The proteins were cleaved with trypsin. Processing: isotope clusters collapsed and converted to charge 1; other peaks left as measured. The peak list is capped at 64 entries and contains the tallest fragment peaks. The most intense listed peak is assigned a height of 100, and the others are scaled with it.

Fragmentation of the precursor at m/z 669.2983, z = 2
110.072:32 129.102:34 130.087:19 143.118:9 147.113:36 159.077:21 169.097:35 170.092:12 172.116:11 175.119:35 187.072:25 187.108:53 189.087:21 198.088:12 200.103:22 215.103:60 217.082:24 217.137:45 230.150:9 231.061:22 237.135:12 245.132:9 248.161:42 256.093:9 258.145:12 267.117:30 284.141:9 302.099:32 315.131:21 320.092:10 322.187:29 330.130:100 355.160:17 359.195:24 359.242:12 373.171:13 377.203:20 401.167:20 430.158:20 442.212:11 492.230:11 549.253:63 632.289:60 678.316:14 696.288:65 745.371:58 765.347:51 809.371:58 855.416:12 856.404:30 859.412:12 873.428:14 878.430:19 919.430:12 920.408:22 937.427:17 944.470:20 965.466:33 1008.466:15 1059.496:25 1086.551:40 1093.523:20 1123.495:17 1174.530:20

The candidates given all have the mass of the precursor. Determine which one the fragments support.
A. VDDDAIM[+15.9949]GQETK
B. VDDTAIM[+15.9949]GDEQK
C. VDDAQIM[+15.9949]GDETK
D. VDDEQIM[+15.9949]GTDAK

Option C, VDDAQIM[+15.9949]GDETK. Looking at matched b and y ions, we get 8 for A, 5 for B, 13 for C and 5 for D.

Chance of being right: 99%
Fragment annotation: 147.11 y1 | 248.16 y2 | 377.20 y3 | 492.23 y4 | 549.25 y5 | 696.29 y6 | 809.37 y7 | 937.43 y8 | 1008.47 y9 | 1123.50 y10 | 215.10 b2 | 330.13 b3 | 401.17 b4 | 129.10 y1-18 | 130.09 y1-17 | 230.15 y2-18 | 359.20 y3-18 | 632.29 y6-64 | 745.37 y7-64 | 873.43 y8-64 | 920.41 y8-17 | 944.47 y9-64 | 1059.50 y10-64 | 1174.53 y11-64 | 187.11 a2 | 373.17 a4 | 302.10 internal DDA | 315.13 internal DAQ | 320.09 internal M[+15.9949]GD | 430.16 internal DDAQ